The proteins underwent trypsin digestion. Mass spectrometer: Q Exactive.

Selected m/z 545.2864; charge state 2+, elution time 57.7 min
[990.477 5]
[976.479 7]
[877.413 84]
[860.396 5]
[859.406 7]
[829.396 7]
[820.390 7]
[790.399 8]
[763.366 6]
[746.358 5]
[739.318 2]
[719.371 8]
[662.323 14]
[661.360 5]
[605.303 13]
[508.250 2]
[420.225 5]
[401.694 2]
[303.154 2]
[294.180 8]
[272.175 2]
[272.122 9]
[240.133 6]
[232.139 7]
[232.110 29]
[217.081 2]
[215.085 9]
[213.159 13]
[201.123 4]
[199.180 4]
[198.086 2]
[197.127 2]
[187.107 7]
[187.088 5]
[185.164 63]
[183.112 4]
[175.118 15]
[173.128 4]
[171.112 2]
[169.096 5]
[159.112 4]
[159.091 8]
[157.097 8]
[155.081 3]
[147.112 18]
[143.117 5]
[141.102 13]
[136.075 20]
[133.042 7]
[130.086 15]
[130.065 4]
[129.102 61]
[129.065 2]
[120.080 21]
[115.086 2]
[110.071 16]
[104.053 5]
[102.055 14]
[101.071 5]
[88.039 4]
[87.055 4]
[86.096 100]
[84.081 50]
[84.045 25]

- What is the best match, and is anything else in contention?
  LVGGTGPFEGR
Probability: 0.99

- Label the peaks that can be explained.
  84.05 = immonium E-H2O, 86.10 = immonium L/I, 102.06 = immonium E, 120.08 = immonium F, 129.10 = int. VG-CO, 155.08 = int. GP, 157.10 = int. VG, 175.12 = y1, 185.16 = a2, 213.16 = b2, 232.14 = y2, 303.15 = y5^2, 401.69 = y8-H2O^2, 508.25 = y4, 605.30 = y5, 662.32 = y6, 763.37 = y7, 820.39 = y8, 859.41 = y9-H2O, 877.41 = y9, 976.48 = y10

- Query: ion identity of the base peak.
  The signal at m/z 86.096 corresponds to immonium L/I, namely the immonium ion of leucine or isoleucine.

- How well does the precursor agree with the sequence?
  Compared with the calculated m/z (545.2880), the error amounts to -2.9 ppm.

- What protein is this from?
  DMBT1 (MEDL_49784, A0A8S3U102), residues 336 to 346.

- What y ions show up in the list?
  y1, y2, y4, y5, y6, y7, y8, y9 and y10.